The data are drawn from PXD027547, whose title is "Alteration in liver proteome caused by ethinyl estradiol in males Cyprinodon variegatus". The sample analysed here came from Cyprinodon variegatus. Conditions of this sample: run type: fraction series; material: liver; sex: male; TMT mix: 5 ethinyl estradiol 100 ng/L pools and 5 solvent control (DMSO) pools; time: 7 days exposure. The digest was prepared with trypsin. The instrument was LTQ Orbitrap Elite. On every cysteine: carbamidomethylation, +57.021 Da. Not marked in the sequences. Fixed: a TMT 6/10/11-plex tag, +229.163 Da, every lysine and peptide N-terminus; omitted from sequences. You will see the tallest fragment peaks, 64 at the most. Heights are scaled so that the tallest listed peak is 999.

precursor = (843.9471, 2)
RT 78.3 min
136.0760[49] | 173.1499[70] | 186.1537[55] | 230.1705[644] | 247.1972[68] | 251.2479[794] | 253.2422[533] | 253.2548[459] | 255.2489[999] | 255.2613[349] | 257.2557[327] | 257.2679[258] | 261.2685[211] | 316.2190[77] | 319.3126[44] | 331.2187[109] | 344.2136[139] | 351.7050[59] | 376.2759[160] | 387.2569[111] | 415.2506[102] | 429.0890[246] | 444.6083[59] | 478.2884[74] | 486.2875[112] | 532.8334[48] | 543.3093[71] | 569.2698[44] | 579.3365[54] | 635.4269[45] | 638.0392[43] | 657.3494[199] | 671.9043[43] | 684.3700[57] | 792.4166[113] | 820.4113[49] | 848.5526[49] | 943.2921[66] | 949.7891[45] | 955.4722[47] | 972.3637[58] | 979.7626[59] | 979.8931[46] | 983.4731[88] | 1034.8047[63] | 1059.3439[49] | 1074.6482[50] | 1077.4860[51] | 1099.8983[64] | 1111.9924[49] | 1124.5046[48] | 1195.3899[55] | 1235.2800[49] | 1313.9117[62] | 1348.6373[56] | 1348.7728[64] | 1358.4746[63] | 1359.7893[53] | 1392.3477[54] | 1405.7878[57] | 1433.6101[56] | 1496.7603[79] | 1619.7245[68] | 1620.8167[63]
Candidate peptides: {"NAAGNYYVNDK": 0.90}
Modified residues: only the fixed ones
Chemical formula: C69[13C]8H117N17[15N]2O23
Precursor error: +1.0 ppm
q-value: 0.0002
Fragment assignments: 136.0760 = Y immonium; 230.1705 = cleaved tag; 316.2190 = a1; 344.2136 = b1; 376.2759 = y1; 387.2569 = a2; 415.2506 = b2; 486.2875 = b3; 543.3093 = b4; 657.3494 = b5; 792.4166 = a6; 820.4113 = b6; 983.4731 = b7